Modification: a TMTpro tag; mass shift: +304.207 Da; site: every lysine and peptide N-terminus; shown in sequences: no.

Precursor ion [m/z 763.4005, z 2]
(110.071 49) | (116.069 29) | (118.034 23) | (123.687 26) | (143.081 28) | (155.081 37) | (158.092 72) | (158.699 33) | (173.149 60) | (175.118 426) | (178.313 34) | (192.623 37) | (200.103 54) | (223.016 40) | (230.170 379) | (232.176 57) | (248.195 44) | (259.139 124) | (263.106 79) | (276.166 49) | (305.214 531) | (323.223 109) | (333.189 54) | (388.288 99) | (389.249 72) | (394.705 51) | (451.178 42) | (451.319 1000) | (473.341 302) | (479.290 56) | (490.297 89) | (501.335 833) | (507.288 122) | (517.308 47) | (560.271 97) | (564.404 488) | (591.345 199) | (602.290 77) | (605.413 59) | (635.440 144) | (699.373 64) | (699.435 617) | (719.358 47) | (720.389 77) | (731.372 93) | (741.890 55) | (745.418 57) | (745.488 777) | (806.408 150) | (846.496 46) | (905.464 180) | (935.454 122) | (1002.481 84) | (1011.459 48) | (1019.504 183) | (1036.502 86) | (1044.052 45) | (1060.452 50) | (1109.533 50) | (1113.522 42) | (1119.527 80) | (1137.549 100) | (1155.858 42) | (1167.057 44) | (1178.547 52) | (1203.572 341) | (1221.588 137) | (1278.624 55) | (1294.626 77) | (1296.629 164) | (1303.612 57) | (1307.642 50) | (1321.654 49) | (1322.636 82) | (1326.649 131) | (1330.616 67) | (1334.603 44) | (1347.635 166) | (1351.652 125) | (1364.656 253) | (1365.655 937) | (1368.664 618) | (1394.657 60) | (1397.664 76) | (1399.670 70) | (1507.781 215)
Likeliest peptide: W[Oxidation]NGQETTLTR - 0.90
Modified residues: oxidation on W1; Molecular formula: C59[13C]7H105N17[15N]2O22; Calculated monoisotopic mass: 1524.7857 Da; Precursor error: +0.5 ppm; Share of listed intensity explained: 21%; Backbone bonds with an ion: 8 of 9; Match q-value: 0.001; Protein: Fatty acid-binding protein, heart (Fabp3, P11404); Species: Mus musculus; Neutral mass: 1524.786 Da; Order not fixed by the main ion series: G3-Q4
Peaks accounted for:
y1 175.12
y2 276.17
y3 389.25
y4 490.30
y5 591.35
y6 720.39
y8 905.46
y9 1019.50
b1 507.29
b4 806.41
b5 935.45
b6 1036.50
b7 1137.55
y1-NH3 158.09
y2-NH3 259.14
y9-NH3 1002.48
b7-H2O 1119.53
a1 479.29
intact tag 305.21

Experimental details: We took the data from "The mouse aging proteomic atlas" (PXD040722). The sample derives from Mus musculus. The sample: strain: C57BL/6J; genotype: wild type; mixed in run: ages 6, 15, 24 and 30 months. The digest was prepared with trypsin. Measured on Orbitrap Fusion Lumos.